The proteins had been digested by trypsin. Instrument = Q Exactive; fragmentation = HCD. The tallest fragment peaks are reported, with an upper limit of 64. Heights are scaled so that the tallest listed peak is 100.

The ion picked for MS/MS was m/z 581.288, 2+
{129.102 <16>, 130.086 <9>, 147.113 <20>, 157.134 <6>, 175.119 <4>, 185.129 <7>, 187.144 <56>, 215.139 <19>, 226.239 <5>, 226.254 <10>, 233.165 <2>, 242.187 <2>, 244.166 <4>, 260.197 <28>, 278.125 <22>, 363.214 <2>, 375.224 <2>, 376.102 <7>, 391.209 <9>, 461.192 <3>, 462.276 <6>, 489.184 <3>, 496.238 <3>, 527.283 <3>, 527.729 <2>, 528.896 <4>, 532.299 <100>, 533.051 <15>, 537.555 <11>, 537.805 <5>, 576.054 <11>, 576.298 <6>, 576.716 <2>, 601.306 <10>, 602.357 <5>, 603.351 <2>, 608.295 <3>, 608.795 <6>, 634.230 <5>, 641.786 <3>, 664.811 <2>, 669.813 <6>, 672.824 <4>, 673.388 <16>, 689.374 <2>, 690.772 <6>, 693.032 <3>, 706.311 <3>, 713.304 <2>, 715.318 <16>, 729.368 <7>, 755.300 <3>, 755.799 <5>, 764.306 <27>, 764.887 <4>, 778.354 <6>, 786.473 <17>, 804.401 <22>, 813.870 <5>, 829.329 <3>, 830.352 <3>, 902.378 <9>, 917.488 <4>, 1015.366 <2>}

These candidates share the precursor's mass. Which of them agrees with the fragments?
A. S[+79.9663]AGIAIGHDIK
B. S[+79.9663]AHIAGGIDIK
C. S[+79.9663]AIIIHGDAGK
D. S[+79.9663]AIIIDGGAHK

S[+79.9663]AHIAGGIDIK, listed as B. Matching the b and y ions to the spectrum gives 5 for A, 9 for B, 2 for C and 2 for D.

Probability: 0.99
Annotated peaks: 129.102 = y1-H2O; 130.086 = y1-NH3; 147.113 = y1; 157.134 = int IA-CO; 185.129 = int IA; 242.187 = y2-H2O; 260.197 = y2; 278.125 = b3-H3PO4; 375.224 = y3; 376.102 = b3; 391.209 = b4-H3PO4; 461.192 = a4; 489.184 = b4; 532.299 = precursor-H3PO4 2+; 602.357 = y6; 673.388 = y7; 689.374 = b8-H3PO4; 786.473 = y8; 804.401 = b9-H3PO4; 902.378 = b9; 917.488 = b10-H3PO4